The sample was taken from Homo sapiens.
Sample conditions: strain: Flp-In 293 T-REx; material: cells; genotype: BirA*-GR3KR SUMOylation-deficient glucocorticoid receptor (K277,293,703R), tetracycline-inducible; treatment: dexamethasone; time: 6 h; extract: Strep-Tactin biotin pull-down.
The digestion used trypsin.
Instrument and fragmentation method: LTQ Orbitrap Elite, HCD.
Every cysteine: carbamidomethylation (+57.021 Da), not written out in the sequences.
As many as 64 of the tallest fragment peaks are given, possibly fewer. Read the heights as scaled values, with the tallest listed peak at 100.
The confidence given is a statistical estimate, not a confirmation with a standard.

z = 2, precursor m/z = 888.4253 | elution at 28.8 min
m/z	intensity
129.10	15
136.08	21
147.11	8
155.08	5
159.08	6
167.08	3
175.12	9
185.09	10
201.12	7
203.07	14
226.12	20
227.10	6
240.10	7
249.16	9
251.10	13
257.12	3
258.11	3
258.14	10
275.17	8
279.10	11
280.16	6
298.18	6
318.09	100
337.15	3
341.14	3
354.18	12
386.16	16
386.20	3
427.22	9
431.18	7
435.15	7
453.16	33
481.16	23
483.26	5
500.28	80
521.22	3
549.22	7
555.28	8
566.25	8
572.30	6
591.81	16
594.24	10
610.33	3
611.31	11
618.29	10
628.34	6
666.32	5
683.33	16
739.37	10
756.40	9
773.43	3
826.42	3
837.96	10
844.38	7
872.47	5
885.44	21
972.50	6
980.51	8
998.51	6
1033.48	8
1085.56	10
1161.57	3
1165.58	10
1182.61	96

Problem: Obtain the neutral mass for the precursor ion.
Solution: Result 1774.836 Da; calc: (m/z − 1.00728) × 2.

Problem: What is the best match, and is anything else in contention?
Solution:
1. SDDYLPSIEQQPQQK [confident]

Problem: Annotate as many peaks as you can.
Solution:
- y1-H2O, 129.10
- imm Y, 136.08
- y1, 147.11
- internal PS-H2O, 167.08
- internal PS, 185.09
- internal SI, 201.12
- b2, 203.07
- internal QP, 226.12
- internal EQ-H2O, 240.10
- internal DY-CO, 251.10
- internal QQ, 257.12
- internal EQ, 258.11
- y2-NH3, 258.14
- y2, 275.17
- internal DY, 279.10
- internal LPS-H2O, 280.16
- internal LPS, 298.18
- b3, 318.09
- internal QQP, 354.18
- y3-NH3, 386.20
- internal PSIE, 427.22
- a4, 453.16
- b4, 481.16
- y4-NH3, 483.26
- y4, 500.28
- internal PSIEQ, 555.28
- a5, 566.25
- y10++, 591.81
- b5, 594.24
- y5-NH3, 611.31
- y5, 628.34
- internal PSIEQQ, 683.33
- y6-NH3, 739.37
- y6, 756.40
- y7, 885.44
- y8-H2O, 980.51
- y9, 1085.56
- y10-NH3, 1165.58
- y10, 1182.61

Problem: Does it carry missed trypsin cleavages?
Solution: None were missed.